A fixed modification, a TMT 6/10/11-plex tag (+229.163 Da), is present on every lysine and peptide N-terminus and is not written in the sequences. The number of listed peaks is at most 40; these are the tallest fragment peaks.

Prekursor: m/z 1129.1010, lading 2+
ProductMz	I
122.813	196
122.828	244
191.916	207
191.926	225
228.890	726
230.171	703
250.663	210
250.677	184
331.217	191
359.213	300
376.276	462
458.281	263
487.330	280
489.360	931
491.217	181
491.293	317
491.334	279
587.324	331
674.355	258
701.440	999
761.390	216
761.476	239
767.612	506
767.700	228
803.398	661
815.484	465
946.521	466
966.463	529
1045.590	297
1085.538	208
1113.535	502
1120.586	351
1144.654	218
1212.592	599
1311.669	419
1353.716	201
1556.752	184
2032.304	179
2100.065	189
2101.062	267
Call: EVESEYFVVMNPDIK
Estimated probability: 99%
Mods: only the fixed ones
Elemental formula: C97[13C]8H163N19[15N]2O31S
Theoretical neutral mass: 2256.1754 Da
Error: +5.3 ppm
Explained intensity: 65%
Backbone bonds with an ion: 13 of 14
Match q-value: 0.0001
Species: Lacticaseibacillus rhamnosus
Observed mass: 2256.187 Da
Order taken from the database: P12-D13
Identified fragments:
| m/z | ion |
|---|---|
| 230.171 | whole tag |
| 331.217 | a1 |
| 359.213 | b1 |
| 376.276 | y1 |
| 458.281 | b2 |
| 489.360 | y2 |
| 587.324 | b3 |
| 674.355 | b4 |
| 701.440 | y4 |
| 803.398 | b5 |
| 815.484 | y5 |
| 946.521 | y6 |
| 966.463 | b6 |
| 1045.590 | y7 |
| 1085.538 | a7 |
| 1113.535 | b7 |
| 1120.586 | parent-NH3(2+) |
| 1144.654 | y8 |
| 1212.592 | b8 |
| 1311.669 | b9 |
| 1556.752 | b11 |

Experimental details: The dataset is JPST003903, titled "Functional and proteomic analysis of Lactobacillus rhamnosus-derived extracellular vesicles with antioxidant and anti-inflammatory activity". Source species: Lacticaseibacillus rhamnosus. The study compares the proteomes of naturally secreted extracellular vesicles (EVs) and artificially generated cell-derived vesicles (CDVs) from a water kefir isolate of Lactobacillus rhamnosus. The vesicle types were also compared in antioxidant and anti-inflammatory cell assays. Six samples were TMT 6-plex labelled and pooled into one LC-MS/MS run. Experimental condition: strain: BS-Pro-8 (KCTC 15876BP); material: bacterial vesicles (extracellular vesicles and cell-derived vesicles, pooled); method: TMT 6-plex, nano-LC C18, Orbitrap Exploris 480; tmt channels: extracellular vesicles and cell-derived vesicles. Digestion protease: trypsin. Which fragmentation method? HCD.